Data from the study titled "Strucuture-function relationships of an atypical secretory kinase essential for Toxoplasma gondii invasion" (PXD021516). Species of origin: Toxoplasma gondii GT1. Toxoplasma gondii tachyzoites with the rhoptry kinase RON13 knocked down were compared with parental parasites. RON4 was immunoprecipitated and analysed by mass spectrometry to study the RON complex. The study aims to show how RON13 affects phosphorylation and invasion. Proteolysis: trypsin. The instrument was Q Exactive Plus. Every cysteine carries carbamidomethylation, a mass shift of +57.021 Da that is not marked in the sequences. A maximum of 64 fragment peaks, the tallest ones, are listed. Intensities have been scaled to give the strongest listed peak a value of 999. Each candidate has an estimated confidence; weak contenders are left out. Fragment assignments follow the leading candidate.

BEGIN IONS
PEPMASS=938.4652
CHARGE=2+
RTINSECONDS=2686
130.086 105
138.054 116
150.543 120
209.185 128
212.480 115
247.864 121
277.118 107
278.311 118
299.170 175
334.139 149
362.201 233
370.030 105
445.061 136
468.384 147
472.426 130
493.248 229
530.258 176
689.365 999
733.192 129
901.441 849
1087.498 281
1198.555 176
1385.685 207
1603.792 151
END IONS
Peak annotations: 130.086 = y1-NH3, 277.118 = internal FE, 299.170 = internal GLQ, 334.139 = internal FEG, 362.201 = b3, 493.248 = y4, 530.258 = b5-H2O, 689.365 = y6, 901.441 = y8, 1087.498 = y10, 1198.555 = y11-NH3, 1385.685 = y13
Candidate: LTFEGLQGEPDPVMNTK
Reliability: 90%
Calculated monoisotopic mass: 1874.9084 Da | Intensity explained: 71% | Backbone bonds with an ion: 6 of 16 | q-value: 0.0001 | Organism: Toxoplasma gondii